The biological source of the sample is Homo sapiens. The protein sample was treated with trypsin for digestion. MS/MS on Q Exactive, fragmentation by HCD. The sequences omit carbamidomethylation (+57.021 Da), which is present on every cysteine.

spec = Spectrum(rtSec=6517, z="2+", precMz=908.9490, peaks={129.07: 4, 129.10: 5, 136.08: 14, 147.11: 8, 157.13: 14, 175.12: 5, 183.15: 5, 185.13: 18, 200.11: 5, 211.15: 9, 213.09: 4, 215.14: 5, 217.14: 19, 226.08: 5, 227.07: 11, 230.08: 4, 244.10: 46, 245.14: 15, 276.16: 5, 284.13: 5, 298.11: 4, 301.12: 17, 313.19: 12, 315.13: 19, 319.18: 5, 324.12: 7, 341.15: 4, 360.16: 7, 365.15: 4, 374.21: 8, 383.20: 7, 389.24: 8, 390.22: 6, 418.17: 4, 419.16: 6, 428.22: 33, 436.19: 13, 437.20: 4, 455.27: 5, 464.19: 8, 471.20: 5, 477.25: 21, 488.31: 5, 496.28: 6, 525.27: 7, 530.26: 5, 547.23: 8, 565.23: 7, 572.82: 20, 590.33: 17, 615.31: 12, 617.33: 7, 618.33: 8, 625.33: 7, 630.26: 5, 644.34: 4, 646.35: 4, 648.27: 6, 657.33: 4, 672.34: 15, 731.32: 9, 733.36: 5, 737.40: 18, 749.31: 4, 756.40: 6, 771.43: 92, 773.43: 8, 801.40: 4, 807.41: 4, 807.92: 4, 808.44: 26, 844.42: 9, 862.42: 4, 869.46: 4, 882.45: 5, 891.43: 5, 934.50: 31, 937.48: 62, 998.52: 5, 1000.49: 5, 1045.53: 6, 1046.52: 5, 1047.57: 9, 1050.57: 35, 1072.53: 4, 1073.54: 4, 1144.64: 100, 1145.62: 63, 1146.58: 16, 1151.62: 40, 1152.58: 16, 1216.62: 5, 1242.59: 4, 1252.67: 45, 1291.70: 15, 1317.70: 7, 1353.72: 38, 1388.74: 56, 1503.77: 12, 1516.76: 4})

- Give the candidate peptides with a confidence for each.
  AGGDYTTTIEAFISASGR
Estimated probability: 98%

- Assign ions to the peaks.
  b2 129.07, imm Y 136.08, y1 175.12, internal GGD 230.08, b4 301.12, y3 319.18, y4 390.22, a5 436.19, b5 464.19, y5 477.25, b6-H2O 547.23, b6 565.23, y6 590.33, y12-NH3++ 618.33, b7-H2O 648.27, y7 737.40, b8-H2O 749.31, y15-H2O++ 807.41, y8 808.44, b9-H2O 862.42, y9 937.48, y10 1050.57, y11 1151.62, y12 1252.67, y13 1353.72

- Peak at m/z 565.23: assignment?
  Ion b6 is the peak at m/z 565.23: the first 6 residues (AGGDYT), charge 1+.

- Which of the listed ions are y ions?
  y1, y3, y4, y5, y6, y7, y8, y9, y10, y11, y12 and y13.